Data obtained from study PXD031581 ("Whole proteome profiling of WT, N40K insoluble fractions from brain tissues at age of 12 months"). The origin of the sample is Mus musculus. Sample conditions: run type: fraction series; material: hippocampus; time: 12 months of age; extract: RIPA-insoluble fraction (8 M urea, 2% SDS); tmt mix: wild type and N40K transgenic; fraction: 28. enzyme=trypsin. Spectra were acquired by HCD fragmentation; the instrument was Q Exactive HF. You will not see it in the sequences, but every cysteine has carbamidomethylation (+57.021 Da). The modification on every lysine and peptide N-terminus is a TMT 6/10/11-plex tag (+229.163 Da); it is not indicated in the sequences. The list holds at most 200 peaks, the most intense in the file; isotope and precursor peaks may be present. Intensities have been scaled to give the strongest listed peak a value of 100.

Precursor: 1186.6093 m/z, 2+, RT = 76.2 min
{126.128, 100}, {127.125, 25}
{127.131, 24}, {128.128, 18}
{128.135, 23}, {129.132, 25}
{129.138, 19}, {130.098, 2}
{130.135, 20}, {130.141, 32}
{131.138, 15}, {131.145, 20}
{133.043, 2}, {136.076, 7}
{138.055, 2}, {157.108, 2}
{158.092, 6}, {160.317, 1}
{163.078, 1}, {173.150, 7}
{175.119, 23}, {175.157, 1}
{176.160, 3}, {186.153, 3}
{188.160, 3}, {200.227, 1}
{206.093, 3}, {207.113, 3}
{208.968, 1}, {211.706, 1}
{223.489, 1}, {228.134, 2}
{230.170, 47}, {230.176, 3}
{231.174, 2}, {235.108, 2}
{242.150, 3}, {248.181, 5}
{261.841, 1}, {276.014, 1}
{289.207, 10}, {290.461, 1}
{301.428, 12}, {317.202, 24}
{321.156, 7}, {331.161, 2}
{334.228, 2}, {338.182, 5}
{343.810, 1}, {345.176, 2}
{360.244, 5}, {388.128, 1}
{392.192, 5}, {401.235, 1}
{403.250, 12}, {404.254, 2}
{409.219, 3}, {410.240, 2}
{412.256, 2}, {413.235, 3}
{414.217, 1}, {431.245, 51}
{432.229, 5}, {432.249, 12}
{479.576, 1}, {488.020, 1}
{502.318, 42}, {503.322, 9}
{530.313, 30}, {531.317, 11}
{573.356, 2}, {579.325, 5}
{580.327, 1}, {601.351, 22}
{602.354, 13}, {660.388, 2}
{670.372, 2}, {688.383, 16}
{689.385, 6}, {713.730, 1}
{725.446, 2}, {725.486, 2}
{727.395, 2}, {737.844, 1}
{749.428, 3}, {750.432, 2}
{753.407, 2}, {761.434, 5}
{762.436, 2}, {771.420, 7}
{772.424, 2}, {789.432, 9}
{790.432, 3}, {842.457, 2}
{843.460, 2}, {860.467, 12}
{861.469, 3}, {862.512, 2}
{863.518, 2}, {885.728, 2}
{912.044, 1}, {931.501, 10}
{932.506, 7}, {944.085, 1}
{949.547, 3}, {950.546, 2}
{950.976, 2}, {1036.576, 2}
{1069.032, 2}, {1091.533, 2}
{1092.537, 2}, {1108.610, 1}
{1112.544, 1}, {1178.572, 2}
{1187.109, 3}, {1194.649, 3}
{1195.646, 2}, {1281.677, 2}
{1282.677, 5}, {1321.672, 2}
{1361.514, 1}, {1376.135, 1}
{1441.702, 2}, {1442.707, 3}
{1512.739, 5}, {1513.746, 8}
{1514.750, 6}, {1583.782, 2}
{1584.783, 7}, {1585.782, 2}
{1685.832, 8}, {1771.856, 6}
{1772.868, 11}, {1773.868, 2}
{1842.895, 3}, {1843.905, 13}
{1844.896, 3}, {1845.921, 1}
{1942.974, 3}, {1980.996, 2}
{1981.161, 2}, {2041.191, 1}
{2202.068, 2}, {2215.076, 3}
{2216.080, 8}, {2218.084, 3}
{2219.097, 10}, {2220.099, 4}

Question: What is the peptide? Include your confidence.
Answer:
* SNVASTAACSSASSLGLGLAYR: 99%

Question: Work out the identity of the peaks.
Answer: 126.13 reporter; 127.13 reporter; 127.13 reporter; 128.13 reporter; 128.14 reporter; 129.13 reporter; 129.14 reporter; 130.14 reporter; 130.14 reporter; 131.14 reporter; 131.15 reporter; 133.04 imm(C(cam)); 136.08 imm(Y); 157.11 y(1)-H2O; 158.09 y(1)-NH3; 175.12 y(1); 207.11 internal AY-CO; 228.13 internal GLG; 230.17 whole tag; 231.17 whole tag 13C; 235.11 internal AY; 242.15 internal GLA; 289.21 a(1); 317.20 b(1); 321.16 y(2)-NH3; 331.16 internal ASTA; 338.18 y(2); 345.18 internal SSLG; 392.19 y(3)-NH3; 403.25 a(2); 404.25 a(2) 13C; 409.22 y(3); 413.24 b(2)-H2O; 414.22 b(2)-NH3; 431.25 b(2); 432.25 b(2) 13C; 502.32 a(3); 503.32 a(3) 13C; 530.31 b(3); 531.32 b(3) 13C; 573.36 a(4); 579.33 y(5); 580.33 y(5) 13C; 601.35 b(4); 602.35 b(4) 13C; 660.39 a(5); 670.37 b(5)-H2O; 688.38 b(5); 689.39 b(5) 13C; 749.43 y(7); 750.43 y(7) 13C; 761.43 a(6); 762.44 a(6) 13C; 771.42 b(6)-H2O; 772.42 b(6)-H2O 13C; 789.43 b(6); 790.43 b(6) 13C; 842.46 b(7)-H2O; 843.46 b(7)-H2O 13C; 860.47 b(7); 861.47 b(7) 13C; 862.51 y(8); 931.50 b(8); 932.51 b(8) 13C; 949.55 y(9); 950.55 y(9) 13C; 1036.58 y(10); 1091.53 b(9); 1092.54 b(9) 13C; 1178.57 b(10); 1194.65 y(12); 1195.65 y(12) 13C; 1281.68 y(13); 1441.70 y(14); 1442.71 y(14) 13C; 1512.74 y(15); 1513.75 y(15) 13C; 1514.75 y(15) 13C2; 1583.78 y(16); 1771.86 y(18); 1772.87 y(18) 13C; 1773.87 y(18) 13C2; 1842.90 y(19)

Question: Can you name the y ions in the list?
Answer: y1, y2, y3, y5, y7, y8, y9, y10, y12, y13, y14, y15, y16, y18 and y19.

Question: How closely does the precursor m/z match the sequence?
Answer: The deviation from the calculated m/z of 1186.6075 is +1.5 ppm.